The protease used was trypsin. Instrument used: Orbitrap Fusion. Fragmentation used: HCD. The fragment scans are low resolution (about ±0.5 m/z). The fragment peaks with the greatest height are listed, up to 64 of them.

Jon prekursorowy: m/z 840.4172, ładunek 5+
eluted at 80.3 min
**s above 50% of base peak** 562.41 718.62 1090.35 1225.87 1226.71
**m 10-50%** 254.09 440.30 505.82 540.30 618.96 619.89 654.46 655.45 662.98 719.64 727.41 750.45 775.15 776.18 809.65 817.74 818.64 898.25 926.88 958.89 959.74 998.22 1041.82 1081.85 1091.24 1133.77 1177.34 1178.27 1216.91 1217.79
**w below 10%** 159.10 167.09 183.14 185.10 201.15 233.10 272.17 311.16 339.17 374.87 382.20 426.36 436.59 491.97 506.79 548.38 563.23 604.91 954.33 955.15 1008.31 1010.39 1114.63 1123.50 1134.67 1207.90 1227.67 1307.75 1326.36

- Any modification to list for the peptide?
  Negative.

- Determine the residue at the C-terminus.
  The residue is arginine (R).

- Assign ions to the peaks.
  - 898.25: y16^2
- 998.22: y18^2
- 1041.82: y19^2
- 1090.35: y20^2
- 727.41: y20^3
- 1133.77: y21^2
- 1177.34: y22^2
- 1225.87: y23^2
- 817.74: y23^3
- 374.87: b6^2
- 440.30: b7^2
- 1010.39: b8
- 505.82: b8^2
- 1123.50: b9
- 562.41: b9^2
- 1307.75: b11
- 654.46: b11^2
- 718.62: b12^2
- 775.15: b13^2
- 618.96: b10^2 or y11^2

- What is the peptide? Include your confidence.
  RHSHDDMMLLAQLSLPSSPSSLNEDSLSTTSELLSSRR
Confidence: high, 99%